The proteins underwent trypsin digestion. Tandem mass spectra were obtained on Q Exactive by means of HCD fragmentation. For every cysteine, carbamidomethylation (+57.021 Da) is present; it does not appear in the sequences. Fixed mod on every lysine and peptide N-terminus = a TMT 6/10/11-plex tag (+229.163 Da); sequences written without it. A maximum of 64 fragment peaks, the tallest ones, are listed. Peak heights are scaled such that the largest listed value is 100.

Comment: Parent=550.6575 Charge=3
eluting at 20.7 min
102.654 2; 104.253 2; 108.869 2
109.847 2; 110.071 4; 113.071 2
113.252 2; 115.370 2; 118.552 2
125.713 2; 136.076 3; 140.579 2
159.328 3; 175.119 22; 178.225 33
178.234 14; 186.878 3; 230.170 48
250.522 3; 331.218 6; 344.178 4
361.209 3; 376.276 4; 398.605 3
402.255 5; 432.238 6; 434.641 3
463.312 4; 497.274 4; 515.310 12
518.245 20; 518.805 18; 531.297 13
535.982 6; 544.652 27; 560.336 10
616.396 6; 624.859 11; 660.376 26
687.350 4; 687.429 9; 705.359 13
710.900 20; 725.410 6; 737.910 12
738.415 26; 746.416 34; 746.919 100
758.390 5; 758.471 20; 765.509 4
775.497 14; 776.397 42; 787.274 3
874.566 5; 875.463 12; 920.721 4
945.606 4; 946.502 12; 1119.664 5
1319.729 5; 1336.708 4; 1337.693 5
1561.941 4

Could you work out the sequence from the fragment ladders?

The neutral mass is 1648.951 Da for the 3+ precursor at m/z 550.6575.

y ions: C-terminus first, starting mass water plus a proton (19.018):
y1 175.119: +156.101 = R
y ion 775.497: +600.378 = a stretch of undetermined residues
y ion 874.566: +99.069 = V
y ion 945.606: +71.040 = A
y ion 1119.664: +174.058 = maybe S + S
Spacing between the final y ion and MH+: 530.29 = a stretch of undetermined residues

b series, reading in from the N-terminus, initial value a proton (1.007):
b1 331.218: +330.211 = T with the terminal +229.16
b2 402.255: +71.037 = A
b3 531.297: +129.042 = E
b5 705.359: +174.062 = maybe S + S
b6 776.397: +71.038 = A
b7 875.463: +99.066 = V
b8 946.502: +71.039 = A

Joining the ladders at b 946.502 and y 175.119: 529.34 = a stretch of undetermined residues

Combined: TAE<gap 174.062>AVA<gap 529.34>R. These steps give only the mass of each gap.

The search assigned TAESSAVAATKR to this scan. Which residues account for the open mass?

174.062 Da is SS, whose residues add up to 174.064.
529.34 Da is ATK(tmt), whose residues add up to 529.343.
The peptide's calculated mass is 1648.951 Da.

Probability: 0.99
Ion assignments:
175.119 y(1)+
230.170 whole tag
331.218 b(1)+
402.255 b(2)+
531.297 b(3)+
544.652 prec-H2O+++
560.336 y(9)++
616.396 y(3)-NH3+
624.859 y(10)++
660.376 y(11)++
687.350 b(5)-H2O+
687.429 y(4)-NH3+
705.359 b(5)+
758.390 b(6)-H2O+
758.471 y(5)-NH3+
775.497 y(5)+
776.397 b(6)+
874.566 y(6)+
875.463 b(7)+
945.606 y(7)+
946.502 b(8)+
1119.664 y(9)+